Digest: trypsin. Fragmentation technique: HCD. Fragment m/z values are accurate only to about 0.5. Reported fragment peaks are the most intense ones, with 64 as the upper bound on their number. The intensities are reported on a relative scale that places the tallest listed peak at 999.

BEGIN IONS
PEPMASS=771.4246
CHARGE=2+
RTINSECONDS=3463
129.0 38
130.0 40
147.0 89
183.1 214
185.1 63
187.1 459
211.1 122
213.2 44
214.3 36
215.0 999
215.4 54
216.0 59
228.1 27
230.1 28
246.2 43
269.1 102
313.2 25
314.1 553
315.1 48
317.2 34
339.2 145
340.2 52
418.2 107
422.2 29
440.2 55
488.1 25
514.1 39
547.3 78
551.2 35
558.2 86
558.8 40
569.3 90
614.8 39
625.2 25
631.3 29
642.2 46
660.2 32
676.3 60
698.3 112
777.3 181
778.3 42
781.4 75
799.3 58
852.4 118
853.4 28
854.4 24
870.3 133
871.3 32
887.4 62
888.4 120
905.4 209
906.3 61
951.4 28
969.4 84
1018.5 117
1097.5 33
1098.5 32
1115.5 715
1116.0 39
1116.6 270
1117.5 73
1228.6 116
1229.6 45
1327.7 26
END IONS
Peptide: DVVLPIQTEETAVK, probability 99%
Modifications: none | Monoisotopic mass: 1540.8348 Da | Backbone bonds with an ion: 12 of 13 | Neutral mass: 1540.835 Da | Residues the ladder does not order: D1-V2
Peaks accounted for: 129.0 [y1-H2O], 130.0 [y1-NH3], 147.0 [y1], 187.1 [a2], 215.0 [b2], 228.1 [y2-H2O], 246.2 [y2], 314.1 [b3], 317.2 [y3], 418.2 [y4], 547.3 [y5], 558.2 [y10++], 614.8 [y11++], 676.3 [y6], 777.3 [y7], 778.3 [y7 M+1], 887.4 [y8-H2O], 888.4 [y8-NH3], 905.4 [y8], 906.3 [y8 M+1], 1018.5 [y9], 1097.5 [y10-H2O], 1115.5 [y10], 1228.6 [y11], 1229.6 [y11 M+1], 1327.7 [y12]